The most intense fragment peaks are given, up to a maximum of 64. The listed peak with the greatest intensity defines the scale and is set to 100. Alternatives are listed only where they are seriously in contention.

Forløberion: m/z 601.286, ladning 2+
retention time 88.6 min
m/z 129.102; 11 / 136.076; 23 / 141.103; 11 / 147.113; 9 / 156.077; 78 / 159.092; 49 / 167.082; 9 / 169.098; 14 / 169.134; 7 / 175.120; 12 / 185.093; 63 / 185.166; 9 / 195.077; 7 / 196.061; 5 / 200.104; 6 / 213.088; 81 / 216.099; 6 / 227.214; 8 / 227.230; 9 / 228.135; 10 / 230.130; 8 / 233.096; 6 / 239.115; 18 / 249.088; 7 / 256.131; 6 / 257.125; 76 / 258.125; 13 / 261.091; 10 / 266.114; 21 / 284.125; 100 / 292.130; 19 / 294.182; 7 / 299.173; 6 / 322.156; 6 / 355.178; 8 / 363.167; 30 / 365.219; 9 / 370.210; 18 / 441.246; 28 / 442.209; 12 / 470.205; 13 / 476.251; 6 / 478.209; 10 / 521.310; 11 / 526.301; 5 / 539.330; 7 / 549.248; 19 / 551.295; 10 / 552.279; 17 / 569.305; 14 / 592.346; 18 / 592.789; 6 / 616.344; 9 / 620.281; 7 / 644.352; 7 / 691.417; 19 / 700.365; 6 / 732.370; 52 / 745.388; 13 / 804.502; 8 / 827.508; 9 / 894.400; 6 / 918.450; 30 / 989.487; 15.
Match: DPAWYQAITH
ID confidence: 99%
Runners-up: none
PTMs: none
Molecular formula: C56H76N14O16
Theoretical neutral mass: 1200.5564 Da
Matched intensity: 76%
Bond coverage: 8 of 9
Organism: Danio rerio
Observed mass: 1200.557 Da
Peptide ends: one end was not made by the enzyme
Identified fragments:
m/z 129.102; 11 unknown / 136.076; 23 Imm-Y / 141.103; 11 internal PA-CO / 147.113; 9 unknown / 156.077; 78 y1+ / 159.092; 49 Imm-W / 167.082; 9 unknown / 169.098; 14 internal PA / 169.134; 7 unknown / 175.120; 12 unknown / 185.093; 63 a2+ / 185.166; 9 unknown / 195.077; 7 b2-H2O+ / 196.061; 5 unknown / 200.104; 6 internal QA / 213.088; 81 b2+ / 216.099; 6 unknown / 227.214; 8 unknown / 227.230; 9 unknown / 228.135; 10 unknown / 230.130; 8 internal AW-CO / 233.096; 6 unknown / 239.115; 18 y2-H2O+ / 249.088; 7 unknown / 256.131; 6 a3+ / 257.125; 76 y2+ / 258.125; 13 internal AW / 261.091; 10 unknown / 266.114; 21 b3-H2O+ / 284.125; 100 b3+ / 292.130; 19 internal YQ / 294.182; 7 unknown / 299.173; 6 unknown / 322.156; 6 unknown / 355.178; 8 internal PAW / 363.167; 30 internal YQA / 365.219; 9 unknown / 370.210; 18 y3+ / 441.246; 28 y4+ / 442.209; 12 a4+ / 470.205; 13 b4+ / 476.251; 6 internal YQAI / 478.209; 10 internal WYQ / 521.310; 11 unknown / 526.301; 5 unknown / 539.330; 7 unknown / 549.248; 19 internal AWYQ / 551.295; 10 y5-H2O+ / 552.279; 17 y5-NH3+ / 569.305; 14 y5+ / 592.346; 18 unknown / 592.789; 6 unknown / 616.344; 9 unknown / 620.281; 7 unknown / 644.352; 7 unknown / 691.417; 19 unknown / 700.365; 6 unknown / 732.370; 52 y6+ / 745.388; 13 unknown / 804.502; 8 unknown / 827.508; 9 unknown / 894.400; 6 unknown / 918.450; 30 y7+ / 989.487; 15 y8+.

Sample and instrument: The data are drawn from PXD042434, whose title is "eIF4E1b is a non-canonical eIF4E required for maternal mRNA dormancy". Organism(s): Danio rerio. The protease used was trypsin. These are HCD spectra.